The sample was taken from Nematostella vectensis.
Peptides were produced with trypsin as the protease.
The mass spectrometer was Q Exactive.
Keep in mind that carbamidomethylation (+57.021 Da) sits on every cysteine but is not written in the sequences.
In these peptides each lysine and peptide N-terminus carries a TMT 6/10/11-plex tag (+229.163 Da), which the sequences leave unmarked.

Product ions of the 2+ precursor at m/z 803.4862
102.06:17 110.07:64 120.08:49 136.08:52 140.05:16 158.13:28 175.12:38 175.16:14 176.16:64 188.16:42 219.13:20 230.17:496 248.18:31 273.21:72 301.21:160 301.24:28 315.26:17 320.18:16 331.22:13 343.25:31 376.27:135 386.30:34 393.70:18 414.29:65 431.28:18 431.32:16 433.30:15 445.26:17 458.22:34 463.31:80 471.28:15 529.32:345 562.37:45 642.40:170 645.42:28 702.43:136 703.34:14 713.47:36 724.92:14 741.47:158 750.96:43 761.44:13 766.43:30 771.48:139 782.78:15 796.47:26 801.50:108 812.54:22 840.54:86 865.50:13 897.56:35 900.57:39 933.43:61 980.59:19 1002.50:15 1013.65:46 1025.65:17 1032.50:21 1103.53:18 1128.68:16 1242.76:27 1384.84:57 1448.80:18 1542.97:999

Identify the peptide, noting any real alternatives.
ALDLVVGM[+15.9949]VSK, 0.99

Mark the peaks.
230.17: cleaved tag, 273.21: a1, 301.21: b1, 376.27: y1, 386.30: a2, 414.29: b2, 463.31: y2, 529.32: b3, 562.37: y3, 642.40: b4, 645.42: y4-CH4SO, 702.43: y5-CH4SO, 713.47: a5, 741.47: b5, 766.43: y5, 771.48: precursor-CH4SO(2+), 801.50: y6-CH4SO, 812.54: a6, 840.54: b6, 865.50: y6, 897.56: b7, 900.57: y7-CH4SO, 980.59: b8-CH4SO, 1013.65: y8-CH4SO, 1128.68: y9-CH4SO

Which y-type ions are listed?
y1, y2, y3, y5 and y6.

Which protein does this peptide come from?
AP-3 complex subunit delta (NEMVEDRAFT_v1g114271, A7SDJ0), residues 351 to 361.